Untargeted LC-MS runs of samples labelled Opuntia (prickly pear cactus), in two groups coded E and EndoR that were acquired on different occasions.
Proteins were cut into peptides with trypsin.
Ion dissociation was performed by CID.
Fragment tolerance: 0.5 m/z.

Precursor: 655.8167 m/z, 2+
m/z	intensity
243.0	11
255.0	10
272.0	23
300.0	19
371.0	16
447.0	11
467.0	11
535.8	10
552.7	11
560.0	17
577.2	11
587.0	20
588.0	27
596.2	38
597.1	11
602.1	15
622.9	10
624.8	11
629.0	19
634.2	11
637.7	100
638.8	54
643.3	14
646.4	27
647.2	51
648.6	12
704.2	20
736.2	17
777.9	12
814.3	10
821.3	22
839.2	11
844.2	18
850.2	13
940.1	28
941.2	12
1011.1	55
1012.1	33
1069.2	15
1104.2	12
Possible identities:
1. WLATDKEPYST (0.99)
Monoisotopic mass: 1309.6190 Da | Mass error: -0.1 ppm | Explained intensity: 36% | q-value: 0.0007 | Observed mass: 1309.619 Da
Matched peaks:
243.0	11	n/a
255.0	10	n/a
272.0	23	a2
300.0	19	b2
371.0	16	b3
447.0	11	n/a
467.0	11	y4
535.8	10	n/a
552.7	11	b9^2+
560.0	17	n/a
577.2	11	n/a
587.0	20	b5
588.0	27	n/a
596.2	38	y5
597.1	11	y5 iso1
602.1	15	n/a
622.9	10	n/a
624.8	11	n/a
629.0	19	n/a
634.2	11	n/a
637.7	100	n/a
638.8	54	n/a
643.3	14	n/a
646.4	27	n/a
647.2	51	n/a
648.6	12	n/a
704.2	20	n/a
736.2	17	n/a
777.9	12	n/a
814.3	10	n/a
821.3	22	n/a
839.2	11	y7
844.2	18	b7
850.2	13	n/a
940.1	28	y8
941.2	12	n/a
1011.1	55	y9
1012.1	33	y9 iso1
1069.2	15	n/a
1104.2	12	b9